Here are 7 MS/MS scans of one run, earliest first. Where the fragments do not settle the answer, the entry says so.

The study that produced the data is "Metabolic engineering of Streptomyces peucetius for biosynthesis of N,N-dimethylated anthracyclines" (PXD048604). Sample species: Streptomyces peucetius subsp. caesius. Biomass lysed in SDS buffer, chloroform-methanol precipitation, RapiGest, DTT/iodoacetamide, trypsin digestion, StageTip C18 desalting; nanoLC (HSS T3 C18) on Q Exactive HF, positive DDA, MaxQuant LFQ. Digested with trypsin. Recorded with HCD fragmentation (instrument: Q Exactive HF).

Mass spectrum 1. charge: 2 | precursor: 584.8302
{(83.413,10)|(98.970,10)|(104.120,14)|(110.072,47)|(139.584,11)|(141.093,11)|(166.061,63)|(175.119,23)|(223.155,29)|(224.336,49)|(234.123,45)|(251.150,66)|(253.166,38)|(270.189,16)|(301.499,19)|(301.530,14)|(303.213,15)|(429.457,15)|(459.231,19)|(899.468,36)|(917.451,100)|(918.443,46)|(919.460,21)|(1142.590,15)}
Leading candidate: unassigned

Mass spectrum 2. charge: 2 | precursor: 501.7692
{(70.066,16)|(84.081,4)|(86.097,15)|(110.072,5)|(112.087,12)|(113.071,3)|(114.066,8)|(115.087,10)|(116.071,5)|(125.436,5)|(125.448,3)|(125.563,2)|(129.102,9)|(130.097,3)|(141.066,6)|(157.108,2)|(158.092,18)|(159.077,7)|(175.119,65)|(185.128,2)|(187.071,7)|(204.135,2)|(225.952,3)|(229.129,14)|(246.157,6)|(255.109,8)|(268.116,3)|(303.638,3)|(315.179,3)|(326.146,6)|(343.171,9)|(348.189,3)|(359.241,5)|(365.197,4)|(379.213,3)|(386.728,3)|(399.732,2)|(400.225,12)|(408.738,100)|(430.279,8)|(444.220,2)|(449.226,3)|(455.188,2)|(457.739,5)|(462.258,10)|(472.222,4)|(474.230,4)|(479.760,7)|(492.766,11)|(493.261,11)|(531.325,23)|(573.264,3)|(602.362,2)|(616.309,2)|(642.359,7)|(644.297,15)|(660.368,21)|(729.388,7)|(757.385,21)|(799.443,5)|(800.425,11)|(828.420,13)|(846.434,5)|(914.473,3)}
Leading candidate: ADRTLAEAR (prob. 65%); or something unlisted (prob. 35%)
Peak annotations:
175.119,y1 +R
246.157,y2 +A
660.368,y6
408.738,y7++ +R
187.071,b2 +AD
343.171,b3 +R
444.220,b4 +T
757.385,b7 +LAE
828.420,b8 +A
157.108,y1-H2O
158.092,y1-NH3
229.129,y2-NH3
642.359,y6-H2O
799.443,y7-NH3
399.732,y7-H2O++
400.225,y7-NH3++
914.473,y8-NH3
457.739,y8-NH3++
326.146,b3-NH3
159.077,a2
315.179,a3
729.388,a7
800.425,a8
492.766,parent-H2O++
493.261,parent-NH3++
185.128,int LA
86.097,Imm-L/I
112.087,Imm-R-NH3

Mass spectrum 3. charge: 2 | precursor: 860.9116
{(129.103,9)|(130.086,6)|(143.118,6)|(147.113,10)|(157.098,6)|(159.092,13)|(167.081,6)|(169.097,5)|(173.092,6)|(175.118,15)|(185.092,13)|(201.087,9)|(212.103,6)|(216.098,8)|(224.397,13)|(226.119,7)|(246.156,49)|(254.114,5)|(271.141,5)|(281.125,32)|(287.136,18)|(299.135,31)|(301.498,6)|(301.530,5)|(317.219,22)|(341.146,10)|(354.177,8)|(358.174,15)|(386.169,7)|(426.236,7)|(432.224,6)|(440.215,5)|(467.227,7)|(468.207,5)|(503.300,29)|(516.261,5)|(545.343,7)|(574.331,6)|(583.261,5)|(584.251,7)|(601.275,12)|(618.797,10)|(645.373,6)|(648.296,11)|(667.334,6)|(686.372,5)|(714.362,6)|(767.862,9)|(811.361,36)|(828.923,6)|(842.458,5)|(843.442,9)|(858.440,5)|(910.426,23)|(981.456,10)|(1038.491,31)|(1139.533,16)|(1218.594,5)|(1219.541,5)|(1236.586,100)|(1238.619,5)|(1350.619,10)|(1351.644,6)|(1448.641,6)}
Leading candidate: unidentified

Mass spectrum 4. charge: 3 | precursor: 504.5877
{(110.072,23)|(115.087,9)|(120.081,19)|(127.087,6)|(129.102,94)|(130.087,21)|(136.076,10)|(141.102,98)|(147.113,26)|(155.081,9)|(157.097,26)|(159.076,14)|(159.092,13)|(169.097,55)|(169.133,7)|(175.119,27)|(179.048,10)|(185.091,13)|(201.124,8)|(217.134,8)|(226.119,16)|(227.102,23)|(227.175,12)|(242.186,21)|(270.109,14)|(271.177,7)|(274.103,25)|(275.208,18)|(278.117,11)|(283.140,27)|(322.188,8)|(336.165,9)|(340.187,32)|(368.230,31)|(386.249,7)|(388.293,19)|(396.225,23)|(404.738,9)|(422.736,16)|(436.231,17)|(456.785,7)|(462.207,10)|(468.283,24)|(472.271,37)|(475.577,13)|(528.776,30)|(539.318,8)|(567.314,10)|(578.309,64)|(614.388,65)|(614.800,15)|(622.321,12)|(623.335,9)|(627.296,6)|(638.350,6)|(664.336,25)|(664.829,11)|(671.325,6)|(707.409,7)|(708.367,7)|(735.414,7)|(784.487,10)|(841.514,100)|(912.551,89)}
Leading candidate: SPGDPDGDRELVRV (prob. 75%); or something unlisted (prob. 25%)
Peak annotations:
386.249,y6++
472.271,y8++ +GD
578.309,y10++ +PD
664.336,y12++ +GD
475.577,y13+++ +P
185.091,b2 +SP
157.097,a2

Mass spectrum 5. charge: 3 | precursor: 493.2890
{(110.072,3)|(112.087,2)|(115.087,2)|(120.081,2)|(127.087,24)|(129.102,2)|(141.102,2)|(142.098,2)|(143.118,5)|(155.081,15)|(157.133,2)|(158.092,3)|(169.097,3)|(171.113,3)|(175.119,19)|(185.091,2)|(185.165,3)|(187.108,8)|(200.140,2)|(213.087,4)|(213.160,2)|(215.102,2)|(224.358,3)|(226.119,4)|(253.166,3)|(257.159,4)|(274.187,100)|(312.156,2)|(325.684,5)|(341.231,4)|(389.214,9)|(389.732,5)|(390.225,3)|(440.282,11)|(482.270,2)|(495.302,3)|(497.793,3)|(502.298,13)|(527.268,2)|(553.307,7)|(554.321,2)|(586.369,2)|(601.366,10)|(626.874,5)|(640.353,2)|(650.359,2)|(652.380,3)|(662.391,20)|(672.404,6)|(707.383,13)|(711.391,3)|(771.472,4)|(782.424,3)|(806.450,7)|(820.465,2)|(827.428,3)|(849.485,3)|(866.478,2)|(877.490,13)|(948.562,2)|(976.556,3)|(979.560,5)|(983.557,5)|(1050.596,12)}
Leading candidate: unassigned

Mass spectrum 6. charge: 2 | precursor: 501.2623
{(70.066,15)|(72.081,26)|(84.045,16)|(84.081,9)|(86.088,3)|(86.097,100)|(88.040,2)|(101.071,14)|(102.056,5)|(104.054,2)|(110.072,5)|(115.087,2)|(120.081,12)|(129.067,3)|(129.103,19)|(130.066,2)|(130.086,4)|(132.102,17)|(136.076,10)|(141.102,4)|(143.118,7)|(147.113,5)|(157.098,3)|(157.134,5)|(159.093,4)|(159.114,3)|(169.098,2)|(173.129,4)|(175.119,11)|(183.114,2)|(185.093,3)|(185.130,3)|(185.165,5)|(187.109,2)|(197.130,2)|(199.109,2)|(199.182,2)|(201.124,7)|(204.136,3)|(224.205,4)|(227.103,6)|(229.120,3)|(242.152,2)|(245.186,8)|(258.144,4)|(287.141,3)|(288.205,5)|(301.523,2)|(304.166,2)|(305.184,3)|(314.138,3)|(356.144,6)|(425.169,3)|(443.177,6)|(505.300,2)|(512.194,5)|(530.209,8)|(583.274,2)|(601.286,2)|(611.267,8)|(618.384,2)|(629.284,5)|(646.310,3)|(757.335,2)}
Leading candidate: no confident match

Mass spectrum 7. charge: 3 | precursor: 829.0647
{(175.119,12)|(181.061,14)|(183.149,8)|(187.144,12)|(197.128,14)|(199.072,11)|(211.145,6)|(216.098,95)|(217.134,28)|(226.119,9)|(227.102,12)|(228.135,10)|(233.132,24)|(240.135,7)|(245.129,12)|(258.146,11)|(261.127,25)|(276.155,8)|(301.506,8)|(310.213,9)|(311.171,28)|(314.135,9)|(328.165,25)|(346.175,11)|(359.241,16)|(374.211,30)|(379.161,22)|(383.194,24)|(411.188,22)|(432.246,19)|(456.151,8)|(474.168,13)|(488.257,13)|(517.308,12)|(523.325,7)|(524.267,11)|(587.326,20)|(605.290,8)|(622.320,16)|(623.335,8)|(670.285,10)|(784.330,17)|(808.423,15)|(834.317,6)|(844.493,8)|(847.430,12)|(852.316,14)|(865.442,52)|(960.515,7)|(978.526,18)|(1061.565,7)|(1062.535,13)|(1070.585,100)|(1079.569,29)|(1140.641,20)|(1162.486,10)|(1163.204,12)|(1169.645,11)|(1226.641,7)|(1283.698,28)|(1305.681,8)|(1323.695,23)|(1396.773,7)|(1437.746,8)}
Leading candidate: no confident match